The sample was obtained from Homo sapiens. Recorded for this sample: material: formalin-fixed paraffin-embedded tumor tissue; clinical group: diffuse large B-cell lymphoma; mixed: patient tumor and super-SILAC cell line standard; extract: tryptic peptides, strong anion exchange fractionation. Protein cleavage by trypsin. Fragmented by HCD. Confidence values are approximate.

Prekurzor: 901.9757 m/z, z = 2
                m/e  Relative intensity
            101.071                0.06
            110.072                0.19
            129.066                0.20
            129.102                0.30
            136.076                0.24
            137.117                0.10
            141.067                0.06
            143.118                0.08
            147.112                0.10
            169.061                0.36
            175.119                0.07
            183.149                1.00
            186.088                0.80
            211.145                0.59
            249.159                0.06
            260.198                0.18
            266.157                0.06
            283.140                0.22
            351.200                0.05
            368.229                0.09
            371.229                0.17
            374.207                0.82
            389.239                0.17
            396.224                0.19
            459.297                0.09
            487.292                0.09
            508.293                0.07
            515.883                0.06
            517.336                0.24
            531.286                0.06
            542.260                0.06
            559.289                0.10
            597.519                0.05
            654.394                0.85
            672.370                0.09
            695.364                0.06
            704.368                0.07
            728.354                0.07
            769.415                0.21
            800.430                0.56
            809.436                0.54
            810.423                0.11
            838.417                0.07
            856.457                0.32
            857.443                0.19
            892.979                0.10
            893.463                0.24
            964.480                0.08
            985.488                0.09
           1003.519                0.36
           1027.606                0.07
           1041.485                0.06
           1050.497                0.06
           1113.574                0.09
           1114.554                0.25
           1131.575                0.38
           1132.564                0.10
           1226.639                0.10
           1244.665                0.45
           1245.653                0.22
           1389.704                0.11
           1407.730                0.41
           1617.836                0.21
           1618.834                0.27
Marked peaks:
  101.071 immonium Q
  110.072 immonium H
  129.102 y1-H2O
  136.076 immonium Y
  147.112 y1
  169.061 b2-NH3
  183.149 int(PI-CO)
  186.088 b2
  211.145 int(PI)
  260.198 y2
  283.140 b3
  368.229 a4
  371.229 y3-H2O
  374.207 int(PIY)
  389.239 y3
  396.224 b4
  487.292 int(PIYI)
  517.336 y4
  542.260 b5-NH3
  559.289 b5
  654.394 y5
  672.370 b6
  695.364 y11-H2O++
  704.368 y11++
  769.415 y6
  800.430 b7
  809.436 y13++
  856.457 y7
  892.979 precursor-H2O++
  893.463 precursor-NH3++
  1003.519 y8
  1113.574 y9-H2O
  1114.554 y9-NH3
  1131.575 y9
  1226.639 y10-H2O
  1244.665 y10
  1389.704 y11-H2O
  1407.730 y11
Best hit: GQPIYIQFSN[Deamidated]HKELK - very high
Modified residues: deamidation on N10 | Monoisotopic mass: 1801.9363 Da | Precursor error: +0.3 ppm | Share of listed intensity explained: 81% | Organism: Homo sapiens | Neutral mass: 1801.937 Da